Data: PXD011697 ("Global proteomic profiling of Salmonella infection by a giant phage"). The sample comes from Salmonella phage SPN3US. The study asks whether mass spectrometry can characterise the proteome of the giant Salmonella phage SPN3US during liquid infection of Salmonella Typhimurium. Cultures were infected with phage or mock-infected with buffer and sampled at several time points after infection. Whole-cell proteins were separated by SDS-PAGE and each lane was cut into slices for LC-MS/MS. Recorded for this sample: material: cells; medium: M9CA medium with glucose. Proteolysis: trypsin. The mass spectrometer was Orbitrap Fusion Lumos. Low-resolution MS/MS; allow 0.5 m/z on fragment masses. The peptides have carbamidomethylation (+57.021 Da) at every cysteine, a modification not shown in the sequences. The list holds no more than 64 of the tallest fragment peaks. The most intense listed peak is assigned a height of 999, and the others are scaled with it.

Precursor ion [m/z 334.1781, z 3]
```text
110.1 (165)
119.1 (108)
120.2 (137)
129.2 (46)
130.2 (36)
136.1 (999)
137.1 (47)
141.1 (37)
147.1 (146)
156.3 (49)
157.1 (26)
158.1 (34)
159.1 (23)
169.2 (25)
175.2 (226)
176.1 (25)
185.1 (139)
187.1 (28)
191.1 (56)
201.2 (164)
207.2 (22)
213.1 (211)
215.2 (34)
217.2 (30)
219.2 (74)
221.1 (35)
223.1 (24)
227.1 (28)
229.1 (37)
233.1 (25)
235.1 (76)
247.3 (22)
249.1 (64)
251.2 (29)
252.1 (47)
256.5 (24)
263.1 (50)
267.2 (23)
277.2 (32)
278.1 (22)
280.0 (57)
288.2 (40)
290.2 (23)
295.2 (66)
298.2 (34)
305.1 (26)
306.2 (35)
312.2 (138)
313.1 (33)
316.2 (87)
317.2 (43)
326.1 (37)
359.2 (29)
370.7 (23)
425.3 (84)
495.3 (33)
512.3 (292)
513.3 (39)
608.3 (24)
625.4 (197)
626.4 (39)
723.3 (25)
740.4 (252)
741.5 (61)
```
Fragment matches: 175.2 y1 +R, 312.2 y2 +H, 425.3 y3 +L, 213.1 y3(2+), 512.3 y4 +S, 625.4 y5 +L, 740.4 y6 +D, 370.7 y6(2+), 158.1 y1-NH3, 295.2 y2-NH3, 233.1 a2, 110.1 imm(H), 136.1 imm(Y), 513.3 y4 13C, 626.4 y5 13C, 741.5 y6 13C
Likeliest peptide: YPDLSLHR
Reliability: 99%
Alternatives: n/a
Calculated monoisotopic mass: 999.5138 Da; Cleavages seen: 6 of 7; Measured neutral mass: 999.512 Da